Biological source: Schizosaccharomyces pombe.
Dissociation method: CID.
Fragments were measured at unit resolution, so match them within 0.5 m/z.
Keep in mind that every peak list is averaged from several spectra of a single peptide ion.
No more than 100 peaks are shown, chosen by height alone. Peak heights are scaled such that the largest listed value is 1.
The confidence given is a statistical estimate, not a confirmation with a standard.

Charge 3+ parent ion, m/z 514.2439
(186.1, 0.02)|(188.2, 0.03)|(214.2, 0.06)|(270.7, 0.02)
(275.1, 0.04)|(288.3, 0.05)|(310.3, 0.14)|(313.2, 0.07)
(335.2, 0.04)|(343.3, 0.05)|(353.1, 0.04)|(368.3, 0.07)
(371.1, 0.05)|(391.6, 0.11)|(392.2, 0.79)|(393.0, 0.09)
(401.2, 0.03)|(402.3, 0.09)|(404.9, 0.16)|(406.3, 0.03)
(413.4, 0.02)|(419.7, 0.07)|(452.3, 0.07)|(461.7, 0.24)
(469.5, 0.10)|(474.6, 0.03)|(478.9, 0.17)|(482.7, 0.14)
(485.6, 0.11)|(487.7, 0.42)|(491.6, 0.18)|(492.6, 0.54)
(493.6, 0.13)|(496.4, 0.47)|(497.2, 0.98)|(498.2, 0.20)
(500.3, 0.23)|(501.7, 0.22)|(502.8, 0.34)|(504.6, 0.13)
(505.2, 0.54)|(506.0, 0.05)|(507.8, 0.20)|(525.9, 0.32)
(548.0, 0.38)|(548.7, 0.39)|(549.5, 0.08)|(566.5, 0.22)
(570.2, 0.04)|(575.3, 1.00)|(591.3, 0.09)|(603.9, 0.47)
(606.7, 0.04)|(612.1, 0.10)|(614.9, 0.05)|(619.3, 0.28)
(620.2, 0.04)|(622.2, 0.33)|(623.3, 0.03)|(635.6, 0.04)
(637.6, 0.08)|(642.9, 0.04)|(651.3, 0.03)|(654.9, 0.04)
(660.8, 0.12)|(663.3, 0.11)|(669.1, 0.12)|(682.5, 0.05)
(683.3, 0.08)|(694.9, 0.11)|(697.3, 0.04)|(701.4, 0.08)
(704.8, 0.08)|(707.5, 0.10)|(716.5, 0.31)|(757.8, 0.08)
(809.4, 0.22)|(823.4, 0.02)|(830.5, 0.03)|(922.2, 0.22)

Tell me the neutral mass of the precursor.
1539.710 Da [(m/z − 1.00728) × 3].

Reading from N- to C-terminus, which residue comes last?
Arginine, i.e. R.

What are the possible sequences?
HGVVEDDGLAGVGC[Carbamidomethyl]R
Match confidence: 99%

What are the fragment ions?
y2: 335.2
y3: 392.2
y5: 548.0
y6: 619.3
b8: 809.4
b9++: 461.7
b10++: 497.2
b11++: 525.9
b13++: 603.9
y6++ or b6-H2O++: 310.3
y6 isotope: 620.2

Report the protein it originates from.
DNA-directed RNA polymerase III subunit RPC2 (rpc2, Q10233), residues 835 to 849.